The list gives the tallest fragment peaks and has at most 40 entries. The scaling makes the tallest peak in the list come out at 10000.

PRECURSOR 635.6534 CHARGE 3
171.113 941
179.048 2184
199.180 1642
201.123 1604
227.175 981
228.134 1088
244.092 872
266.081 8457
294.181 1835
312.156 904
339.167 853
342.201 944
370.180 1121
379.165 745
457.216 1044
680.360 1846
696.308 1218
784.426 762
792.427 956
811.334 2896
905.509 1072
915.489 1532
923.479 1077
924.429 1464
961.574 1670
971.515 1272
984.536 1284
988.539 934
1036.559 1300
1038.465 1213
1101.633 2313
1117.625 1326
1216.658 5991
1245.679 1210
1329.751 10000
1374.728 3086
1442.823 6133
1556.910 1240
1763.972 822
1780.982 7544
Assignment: GIEVQGVALNLDSMMEAK
Match confidence: highly likely
Formula: C80H137N21O28S2 | Mass error: +0.0 ppm | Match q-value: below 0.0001 | From protein: dihydrolipoyl dehydrogenase (g.22764, A0A1B6H2C0) | Observed mass: 1903.938 Da | Order not shown by the fragments: G1-I2, E3-L9, S13-K18
Assigned peaks:
171.113 941 b2
179.048 2184 none
199.180 1642 none
201.123 1604 y2-17
227.175 981 none
228.134 1088 none
244.092 872 none
266.081 8457 none
294.181 1835 none
312.156 904 none
339.167 853 none
342.201 944 none
370.180 1121 none
379.165 745 none
457.216 1044 none
680.360 1846 none
696.308 1218 y6
784.426 762 none
792.427 956 none
811.334 2896 y7
905.509 1072 none
915.489 1532 none
923.479 1077 none
924.429 1464 y8
961.574 1670 none
971.515 1272 none
984.536 1284 none
988.539 934 none
1036.559 1300 none
1038.465 1213 y9
1101.633 2313 none
1117.625 1326 none
1216.658 5991 none
1245.679 1210 none
1329.751 10000 none
1374.728 3086 none
1442.823 6133 none
1556.910 1240 none
1763.972 822 none
1780.982 7544 none

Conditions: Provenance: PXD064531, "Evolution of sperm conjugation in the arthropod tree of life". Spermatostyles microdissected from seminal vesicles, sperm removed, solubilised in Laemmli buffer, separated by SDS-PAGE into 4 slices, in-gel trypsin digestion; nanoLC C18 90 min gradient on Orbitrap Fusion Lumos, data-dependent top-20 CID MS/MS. The sample: organism: Cuerna striata; material: spermatostyles (pooled from several males); extract: SDS-PAGE gel slice, in-gel tryptic digest; fraction: gel slice 4. The proteins had been digested by trypsin. Measured on Orbitrap Fusion Lumos.